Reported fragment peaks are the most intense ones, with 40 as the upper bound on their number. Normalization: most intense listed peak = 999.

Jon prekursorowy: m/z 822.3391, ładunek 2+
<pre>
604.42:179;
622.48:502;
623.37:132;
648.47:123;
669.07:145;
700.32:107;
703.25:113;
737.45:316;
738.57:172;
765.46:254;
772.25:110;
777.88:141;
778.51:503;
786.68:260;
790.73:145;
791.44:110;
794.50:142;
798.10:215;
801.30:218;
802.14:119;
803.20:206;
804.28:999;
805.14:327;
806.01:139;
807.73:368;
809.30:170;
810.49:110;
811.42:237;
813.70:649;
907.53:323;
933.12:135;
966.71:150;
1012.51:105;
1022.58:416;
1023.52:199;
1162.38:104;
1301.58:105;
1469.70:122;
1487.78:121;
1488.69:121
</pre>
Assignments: 622.48 (y5), 737.45 (y6), 1012.51 (y8), 1301.58 (y10), 907.53 (b5), 1022.58 (b6), 1469.70 (b10), 604.42 (a3 or y5-H2O), 813.70 (precursor-H2O++), 623.37 (y5 isotope), 738.57 (y6 isotope), 1023.52 (b6 isotope)
Candidate peptides:
- [TMT6plex]-LC[Carbamidomethyl]EC[Carbamidomethyl]DDASC[Carbamidomethyl]ER | secure, 98%
Modified residues: a TMT 6/10/11-plex tag on the N-terminus, carbamidomethylation on C2, carbamidomethylation on C4 and carbamidomethylation on C9; Calculated monoisotopic mass: 1642.6588 Da; Precursor mass error: +2.9 ppm; Backbone bonds with an ion: 5 of 10; Source protein: Integrin beta-7 (Itgb7, P26011); Residues: 558-568; Measured neutral mass: 1642.664 Da

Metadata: This sample is of Mus musculus origin. Proteins were proteolysed with trypsin. Instrument: Orbitrap Fusion, CID. Low-resolution MS/MS; allow 0.5 m/z on fragment masses.